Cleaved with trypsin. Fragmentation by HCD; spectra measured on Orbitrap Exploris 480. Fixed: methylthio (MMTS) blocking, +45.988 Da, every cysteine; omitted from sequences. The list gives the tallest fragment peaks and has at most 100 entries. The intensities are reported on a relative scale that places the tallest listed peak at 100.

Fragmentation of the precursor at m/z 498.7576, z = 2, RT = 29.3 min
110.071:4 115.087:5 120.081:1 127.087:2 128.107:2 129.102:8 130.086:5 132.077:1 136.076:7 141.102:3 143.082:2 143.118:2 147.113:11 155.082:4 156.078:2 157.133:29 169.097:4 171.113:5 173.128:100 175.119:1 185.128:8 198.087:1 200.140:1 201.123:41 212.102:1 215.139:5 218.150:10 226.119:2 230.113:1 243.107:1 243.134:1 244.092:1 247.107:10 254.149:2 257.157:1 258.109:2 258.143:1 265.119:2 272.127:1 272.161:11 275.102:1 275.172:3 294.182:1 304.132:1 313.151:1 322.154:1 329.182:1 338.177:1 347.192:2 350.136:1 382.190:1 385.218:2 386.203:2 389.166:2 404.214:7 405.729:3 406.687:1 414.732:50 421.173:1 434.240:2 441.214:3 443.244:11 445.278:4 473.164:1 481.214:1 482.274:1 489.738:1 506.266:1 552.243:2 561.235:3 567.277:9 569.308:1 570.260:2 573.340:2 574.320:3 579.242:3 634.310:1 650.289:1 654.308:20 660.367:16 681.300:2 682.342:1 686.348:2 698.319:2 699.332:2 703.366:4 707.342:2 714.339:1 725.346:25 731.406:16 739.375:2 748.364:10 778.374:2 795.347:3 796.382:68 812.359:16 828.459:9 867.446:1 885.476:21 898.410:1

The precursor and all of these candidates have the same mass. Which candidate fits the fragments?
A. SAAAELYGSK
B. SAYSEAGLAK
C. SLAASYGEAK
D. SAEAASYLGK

Answer: C
Ion matches (b and y): 2 for A, 2 for B, 10 for C and 1 for D.

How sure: 99%
Annotated peaks:
173.128  a2
796.382  y8
201.123  b2
157.133  int(LA-CO)
725.346  y7
654.308  y6
272.161  b3
147.113  y1
218.150  y2
567.277  y5
185.128  int(LA)
129.102  y1-H2O
136.076  Imm-Y
404.214  y4
130.086  y1-NH3
115.087  int(AA-CO)
347.192  y3
778.374  y8-H2O
143.082  int(AA)
707.342  y7-H2O
258.109  int(GEA)
254.149  b3-H2O
386.203  y4-H2O
421.173  int(YGEA)
200.140  y2-H2O
230.113  int(AAS)
350.136  int(YGE)
212.102  int(AAS-H2O)
329.182  y3-H2O